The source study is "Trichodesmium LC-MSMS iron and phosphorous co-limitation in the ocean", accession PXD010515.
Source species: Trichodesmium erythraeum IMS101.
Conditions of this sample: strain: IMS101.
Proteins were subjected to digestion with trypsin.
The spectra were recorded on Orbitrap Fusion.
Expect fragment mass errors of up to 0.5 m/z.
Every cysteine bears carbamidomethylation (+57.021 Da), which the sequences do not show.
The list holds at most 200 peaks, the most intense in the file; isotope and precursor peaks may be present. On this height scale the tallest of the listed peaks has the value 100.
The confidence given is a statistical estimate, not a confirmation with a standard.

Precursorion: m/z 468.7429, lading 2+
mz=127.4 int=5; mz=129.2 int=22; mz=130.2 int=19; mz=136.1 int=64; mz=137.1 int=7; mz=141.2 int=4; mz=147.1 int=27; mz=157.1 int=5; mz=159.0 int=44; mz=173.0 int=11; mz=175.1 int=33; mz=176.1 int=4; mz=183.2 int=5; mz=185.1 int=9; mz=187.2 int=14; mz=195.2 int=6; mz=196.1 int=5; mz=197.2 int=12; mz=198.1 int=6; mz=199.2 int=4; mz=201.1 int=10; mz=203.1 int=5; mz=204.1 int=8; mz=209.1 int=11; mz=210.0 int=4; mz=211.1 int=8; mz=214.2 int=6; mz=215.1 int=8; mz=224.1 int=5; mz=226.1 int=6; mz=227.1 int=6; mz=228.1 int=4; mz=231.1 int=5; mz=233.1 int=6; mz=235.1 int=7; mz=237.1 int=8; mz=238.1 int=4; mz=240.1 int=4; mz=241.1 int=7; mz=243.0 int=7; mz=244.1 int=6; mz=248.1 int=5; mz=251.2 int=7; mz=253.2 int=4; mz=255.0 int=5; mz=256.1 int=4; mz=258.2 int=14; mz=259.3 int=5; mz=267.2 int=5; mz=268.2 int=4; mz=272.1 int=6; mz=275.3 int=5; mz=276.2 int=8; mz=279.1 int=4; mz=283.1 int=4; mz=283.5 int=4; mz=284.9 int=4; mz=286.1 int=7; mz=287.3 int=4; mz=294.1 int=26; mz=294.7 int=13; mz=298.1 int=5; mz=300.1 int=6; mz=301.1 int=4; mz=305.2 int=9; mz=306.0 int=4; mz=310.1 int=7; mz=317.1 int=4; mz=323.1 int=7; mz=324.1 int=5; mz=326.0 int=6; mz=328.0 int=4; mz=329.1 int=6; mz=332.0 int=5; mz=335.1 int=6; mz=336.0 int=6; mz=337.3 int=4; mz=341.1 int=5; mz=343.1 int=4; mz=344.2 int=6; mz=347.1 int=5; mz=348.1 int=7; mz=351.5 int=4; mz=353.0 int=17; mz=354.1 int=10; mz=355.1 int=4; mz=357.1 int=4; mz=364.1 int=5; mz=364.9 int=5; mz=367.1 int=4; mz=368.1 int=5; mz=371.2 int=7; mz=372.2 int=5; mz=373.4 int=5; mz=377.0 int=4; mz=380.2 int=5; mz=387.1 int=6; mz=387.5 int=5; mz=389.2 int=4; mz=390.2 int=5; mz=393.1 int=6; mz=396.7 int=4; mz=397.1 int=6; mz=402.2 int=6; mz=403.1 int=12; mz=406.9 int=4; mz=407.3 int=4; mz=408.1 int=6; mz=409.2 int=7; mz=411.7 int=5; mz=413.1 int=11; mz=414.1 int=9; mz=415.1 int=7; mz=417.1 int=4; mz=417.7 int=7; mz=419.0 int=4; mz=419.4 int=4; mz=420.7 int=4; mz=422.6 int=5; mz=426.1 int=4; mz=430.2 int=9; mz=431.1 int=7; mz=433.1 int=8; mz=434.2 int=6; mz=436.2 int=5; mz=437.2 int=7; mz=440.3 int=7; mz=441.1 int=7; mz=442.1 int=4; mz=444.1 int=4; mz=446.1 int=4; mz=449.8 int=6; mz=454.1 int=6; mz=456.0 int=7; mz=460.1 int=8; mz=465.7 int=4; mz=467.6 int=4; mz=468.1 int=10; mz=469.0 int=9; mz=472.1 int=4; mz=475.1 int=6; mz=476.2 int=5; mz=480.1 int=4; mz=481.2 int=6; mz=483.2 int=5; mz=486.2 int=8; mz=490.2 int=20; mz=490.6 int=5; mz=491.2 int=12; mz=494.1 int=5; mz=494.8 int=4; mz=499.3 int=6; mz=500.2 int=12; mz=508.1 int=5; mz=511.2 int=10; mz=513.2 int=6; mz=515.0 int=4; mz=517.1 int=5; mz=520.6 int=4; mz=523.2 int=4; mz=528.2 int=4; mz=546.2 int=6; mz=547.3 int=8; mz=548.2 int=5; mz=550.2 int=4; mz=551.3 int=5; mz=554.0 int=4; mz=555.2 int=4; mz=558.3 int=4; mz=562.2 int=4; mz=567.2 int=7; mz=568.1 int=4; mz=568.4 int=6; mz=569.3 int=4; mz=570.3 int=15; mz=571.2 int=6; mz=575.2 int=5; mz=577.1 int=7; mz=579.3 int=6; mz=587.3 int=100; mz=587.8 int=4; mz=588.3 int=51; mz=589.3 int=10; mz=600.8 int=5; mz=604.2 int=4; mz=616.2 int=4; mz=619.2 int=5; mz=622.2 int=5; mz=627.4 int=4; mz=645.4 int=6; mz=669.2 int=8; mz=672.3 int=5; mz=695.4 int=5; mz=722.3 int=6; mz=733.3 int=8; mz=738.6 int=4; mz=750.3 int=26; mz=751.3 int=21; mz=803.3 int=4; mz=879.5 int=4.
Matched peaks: 175.1 (y1) | 403.1 (y3) | 490.2 (y4) | 587.3 (y5) | 294.1 (y5++) | 750.3 (y6) | 187.2 (b2) | 570.3 (y5-NH3) | 159.0 (a2) | 136.1 (Y immonium) | 571.2 (y5-NH3 isotope)
ID: SVYPSLDR
How sure: 99%
Modifications: none | Precursor mass error: +0.0 ppm | Bond coverage: 5 of 7 | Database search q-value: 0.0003 | Neutral mass: 935.471 Da | Stretches of unproven order: S1-V2, L6-D7